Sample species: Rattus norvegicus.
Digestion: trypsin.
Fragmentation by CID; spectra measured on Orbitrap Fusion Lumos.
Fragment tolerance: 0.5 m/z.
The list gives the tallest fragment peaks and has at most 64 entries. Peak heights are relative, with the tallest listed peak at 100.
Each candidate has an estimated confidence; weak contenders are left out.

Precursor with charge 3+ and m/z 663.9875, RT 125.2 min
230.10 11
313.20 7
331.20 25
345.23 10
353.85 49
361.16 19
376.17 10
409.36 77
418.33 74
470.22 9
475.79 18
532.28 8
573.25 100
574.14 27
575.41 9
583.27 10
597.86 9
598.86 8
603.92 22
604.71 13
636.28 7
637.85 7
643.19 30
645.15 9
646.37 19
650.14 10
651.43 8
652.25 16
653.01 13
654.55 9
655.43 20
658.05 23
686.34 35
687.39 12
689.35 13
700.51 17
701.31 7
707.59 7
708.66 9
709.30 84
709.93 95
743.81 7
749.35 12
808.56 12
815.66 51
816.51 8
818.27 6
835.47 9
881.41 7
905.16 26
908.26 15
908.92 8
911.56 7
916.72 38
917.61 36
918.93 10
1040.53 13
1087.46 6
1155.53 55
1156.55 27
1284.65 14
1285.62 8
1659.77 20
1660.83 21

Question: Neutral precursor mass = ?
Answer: Evaluating 3 × (m/z − 1.00728) gives 1988.941 Da.

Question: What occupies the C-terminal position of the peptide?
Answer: R, that is, arginine.

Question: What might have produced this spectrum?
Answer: (tmt)-MPDLPGAEDEPYDRR (0.99)

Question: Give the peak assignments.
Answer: 313.20 is y2-H2O, 331.20 is y2, 353.85 is y5²⁺, 361.16 is b1, 418.33 is y6²⁺, 475.79 is y7²⁺, 573.25 is b3, 574.14 is b3 iso1, 643.19 is b10²⁺, 658.05 is prec-H2O³⁺, 686.34 is b4, 687.39 is b4 iso1, 689.35 is y5-NH3, 700.51 is y12-H2O²⁺, 709.30 is y12²⁺, 815.66 is y14²⁺, 818.27 is y6-NH3, 835.47 is y6, 908.26 is b14²⁺, 911.56 is b7, 1040.53 is b8, 1155.53 is b9, 1156.55 is b9 iso1, 1284.65 is b10, 1285.62 is b10 iso1, 1659.77 is b13, 1660.83 is b13 iso1

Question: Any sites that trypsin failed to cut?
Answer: The number of missed sites is 1: after R14.

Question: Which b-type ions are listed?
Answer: b1, b3, b4, b7, b8, b9, b10, b13 and b14.

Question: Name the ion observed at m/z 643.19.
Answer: The signal at m/z 643.19 corresponds to b10²⁺, namely the first 10 residues (MPDLPGAEDE), charge 2+.

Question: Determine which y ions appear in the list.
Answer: y2, y5, y6, y7, y12 and y14.